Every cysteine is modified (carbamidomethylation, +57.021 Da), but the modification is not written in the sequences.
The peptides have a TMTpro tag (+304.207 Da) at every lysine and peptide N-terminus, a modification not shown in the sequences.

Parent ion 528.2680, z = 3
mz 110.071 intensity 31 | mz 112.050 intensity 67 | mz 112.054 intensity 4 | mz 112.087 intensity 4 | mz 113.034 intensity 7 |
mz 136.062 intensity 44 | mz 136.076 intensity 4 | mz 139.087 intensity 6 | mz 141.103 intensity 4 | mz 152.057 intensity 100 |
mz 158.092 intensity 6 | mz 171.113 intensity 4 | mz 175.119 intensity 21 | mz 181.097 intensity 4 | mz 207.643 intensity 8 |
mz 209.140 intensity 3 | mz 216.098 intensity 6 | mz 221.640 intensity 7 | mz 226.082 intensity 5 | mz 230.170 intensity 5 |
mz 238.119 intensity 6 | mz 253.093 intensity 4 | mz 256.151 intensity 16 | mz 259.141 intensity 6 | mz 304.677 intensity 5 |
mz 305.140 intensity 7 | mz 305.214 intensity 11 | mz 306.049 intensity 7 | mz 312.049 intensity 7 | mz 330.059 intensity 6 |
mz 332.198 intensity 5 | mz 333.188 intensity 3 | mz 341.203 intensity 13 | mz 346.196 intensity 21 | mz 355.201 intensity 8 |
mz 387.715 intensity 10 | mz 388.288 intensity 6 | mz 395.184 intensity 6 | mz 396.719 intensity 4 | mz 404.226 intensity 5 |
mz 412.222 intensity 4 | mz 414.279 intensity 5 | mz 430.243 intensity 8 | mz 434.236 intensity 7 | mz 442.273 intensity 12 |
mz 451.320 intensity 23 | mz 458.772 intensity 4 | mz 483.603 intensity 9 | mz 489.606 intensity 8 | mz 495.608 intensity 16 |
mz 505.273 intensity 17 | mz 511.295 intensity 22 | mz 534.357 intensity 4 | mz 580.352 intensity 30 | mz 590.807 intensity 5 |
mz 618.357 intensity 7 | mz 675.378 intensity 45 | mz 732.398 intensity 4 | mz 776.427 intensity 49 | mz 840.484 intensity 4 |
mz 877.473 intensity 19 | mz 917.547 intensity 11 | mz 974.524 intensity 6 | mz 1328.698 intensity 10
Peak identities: {"y1": 175.119, "y3": 404.226, "y4": 505.273, "y5": 618.357, "y6": 675.378, "y7": 776.427, "y8": 877.473, "y9": 974.524, "b1": 442.273, "b1 2+": 221.640, "b2 2+": 305.140, "y1-NH3": 158.092, "y2-NH3": 259.141, "b2-H3PO4": 511.295, "b2-H3PO4 2+": 256.151, "b3-H3PO4 2+": 304.677, "b4-H3PO4 2+": 355.201, "b4-H2O 2+": 395.184, "b6-H3PO4 2+": 434.236, "a1": 414.279, "precursor-H3PO4 3+": 495.608, "int GI": 171.113, "immonium H": 110.071, "immonium R-NH3": 112.087, "whole tag": 305.214}
Matches:
#1 HS[+79.9663]PTTGITQTR	99%
Calculated mass: 1581.7837 Da
Matched intensity: 41%
Backbone bonds with an ion: 9 of 10
Precursor neutral mass: 1581.782 Da
Cleavage: one end was not made by the enzyme

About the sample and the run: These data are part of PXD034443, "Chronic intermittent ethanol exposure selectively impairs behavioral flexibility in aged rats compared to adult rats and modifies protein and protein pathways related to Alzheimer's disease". The sample was sourced from Rattus norvegicus. Enzyme: trypsin. Tandem mass spectra were obtained on Q Exactive HF.